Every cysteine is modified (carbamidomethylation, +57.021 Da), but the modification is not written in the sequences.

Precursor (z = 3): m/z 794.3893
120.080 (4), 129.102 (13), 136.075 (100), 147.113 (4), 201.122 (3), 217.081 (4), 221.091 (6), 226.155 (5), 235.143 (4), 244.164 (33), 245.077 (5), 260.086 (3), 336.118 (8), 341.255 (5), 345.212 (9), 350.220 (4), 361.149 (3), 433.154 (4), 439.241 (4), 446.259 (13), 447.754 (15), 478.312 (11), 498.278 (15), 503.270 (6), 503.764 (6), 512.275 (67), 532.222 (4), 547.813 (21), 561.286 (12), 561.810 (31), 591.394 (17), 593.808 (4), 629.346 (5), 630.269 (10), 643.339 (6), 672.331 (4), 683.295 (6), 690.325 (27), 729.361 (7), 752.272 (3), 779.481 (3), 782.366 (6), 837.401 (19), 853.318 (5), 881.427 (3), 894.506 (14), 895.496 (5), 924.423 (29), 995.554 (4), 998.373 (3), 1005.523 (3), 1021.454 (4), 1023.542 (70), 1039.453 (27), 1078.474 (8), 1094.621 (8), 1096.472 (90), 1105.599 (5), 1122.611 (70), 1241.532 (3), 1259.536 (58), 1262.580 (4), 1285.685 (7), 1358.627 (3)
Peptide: KLVHISTDEVYGDSFEDTTPK [near certain, 99%]
PTMs: none
Formula: C105H161N25O38
Calculated monoisotopic mass: 2380.1434 Da
Precursor error: +1.1 ppm
Matched intensity: 90%
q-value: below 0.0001
Organism: Caenorhabditis elegans
Residues whose order the peaks leave open: K1-V3, S6-T7
Annotated peaks:
| m/z | ion |
|---|---|
| 136.075 | imm(Y) |
| 1096.472 | y10 |
| 1023.542 | b9 |
| 1122.611 | b10 |
| 512.275 | b9^2+ |
| 1259.536 | y11 |
| 244.164 | y2 |
| 561.810 | b10^2+ |
| 924.423 | y8 |
| 690.325 | y6 |
| 1039.453 | y9 |
| 837.401 | y7 |
| 591.394 | b5 |
| 447.754 | b8^2+ |
| 894.506 | b8 |
| 446.259 | y4 |
| 129.102 | y1-H2O |
| 561.286 | y5 |
| 478.312 | b4 |
| 630.269 | y11^2+ |
| 345.212 | y3 |
| 336.118 | int(YGD) |
| 1078.474 | y10-H2O |
| 1094.621 | a10 |
| 1285.685 | b11 |
| 729.361 | b13^2+ |
| 221.091 | int(YG) |
| 643.339 | b11^2+ |
| 503.764 | b9-NH3^2+ |
| 503.270 | b9-H2O^2+ |
| 1105.599 | b10-NH3 |
| 245.077 | int(DE) |
| 226.155 | y2-H2O |
| 341.255 | b3 |
| 350.220 | int(LVH) |
| 217.081 | int(TD) |
| 433.154 | int(STDE) |
| 1021.454 | y9-H2O |
| 995.554 | a9 |
| 120.080 | imm(F) |
| 147.113 | y1 |
| 439.241 | b8-NH3^2+ |
| 1241.532 | y11-H2O |
| 1005.523 | b9-H2O |
| 779.481 | b7 |
| 201.122 | int(IS) |
| 260.086 | int(GDS) |

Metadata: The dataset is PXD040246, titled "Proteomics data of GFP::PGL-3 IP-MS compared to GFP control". Sample source (organism): Caenorhabditis elegans. The sample: material: embryos; treatment: heat stress (26 °C); extract: GFP-Trap immunoprecipitation. Digestion was done with trypsin. Fragmentation by HCD; spectra measured on Orbitrap Exploris 480.